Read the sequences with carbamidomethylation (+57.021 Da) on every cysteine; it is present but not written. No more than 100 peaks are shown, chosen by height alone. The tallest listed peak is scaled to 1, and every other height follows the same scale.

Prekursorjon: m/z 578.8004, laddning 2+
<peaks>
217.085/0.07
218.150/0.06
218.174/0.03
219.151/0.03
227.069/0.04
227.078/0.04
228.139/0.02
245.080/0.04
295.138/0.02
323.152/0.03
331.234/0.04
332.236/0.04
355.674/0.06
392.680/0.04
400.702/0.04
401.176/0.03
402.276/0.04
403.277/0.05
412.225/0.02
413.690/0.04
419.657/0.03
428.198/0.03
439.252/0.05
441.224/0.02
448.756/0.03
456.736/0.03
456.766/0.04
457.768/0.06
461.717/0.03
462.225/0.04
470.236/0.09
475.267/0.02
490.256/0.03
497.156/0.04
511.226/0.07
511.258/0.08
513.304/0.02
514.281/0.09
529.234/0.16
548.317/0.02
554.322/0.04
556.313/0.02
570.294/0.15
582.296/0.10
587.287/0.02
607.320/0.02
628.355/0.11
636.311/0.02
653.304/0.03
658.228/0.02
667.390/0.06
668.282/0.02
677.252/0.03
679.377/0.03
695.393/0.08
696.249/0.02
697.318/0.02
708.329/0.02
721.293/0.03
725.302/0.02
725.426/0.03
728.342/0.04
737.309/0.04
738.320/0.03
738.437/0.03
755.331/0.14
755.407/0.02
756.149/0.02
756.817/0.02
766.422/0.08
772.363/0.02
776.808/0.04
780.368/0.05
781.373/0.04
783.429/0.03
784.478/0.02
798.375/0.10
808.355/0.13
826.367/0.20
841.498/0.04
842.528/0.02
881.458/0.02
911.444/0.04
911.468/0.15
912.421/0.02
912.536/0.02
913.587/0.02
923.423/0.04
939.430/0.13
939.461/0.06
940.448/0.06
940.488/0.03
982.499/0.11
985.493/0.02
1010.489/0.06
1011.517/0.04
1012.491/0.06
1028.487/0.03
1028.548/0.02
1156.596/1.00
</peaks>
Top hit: EDAGRPEALAK
Reliability: firm
Not ruled out: -
PTMs: none; Molecular formula: C48H81N15O18; Precursor mass error: -1.9 ppm; Intensity explained: 53%
Annotated peaks:
217.085 → a2
218.150 → y2
227.069 → b2-H2O
245.080 → b2
331.234 → y3
402.276 → y4
413.690 → b8²⁺
456.766 → y9²⁺
461.717 → b9-NH3²⁺
470.236 → b9²⁺
511.226 → b5-H2O
513.304 → y5-H2O
514.281 → y10²⁺
529.234 → b5
570.294 → prec-NH3²⁺
628.355 → y6
737.309 → b7-H2O
755.331 → b7
784.478 → y7
798.375 → a8
808.355 → b8-H2O
826.367 → b8
841.498 → y8
912.536 → y9
939.461 → b9
982.499 → a10
1010.489 → b10
1156.596 → prec

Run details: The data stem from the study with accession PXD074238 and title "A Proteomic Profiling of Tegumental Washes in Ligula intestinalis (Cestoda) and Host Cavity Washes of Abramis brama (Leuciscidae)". Recorded for this sample: extract: PBS wash with protease inhibitors. The sample was digested using trypsin. The peptides were measured on timsTOF Pro.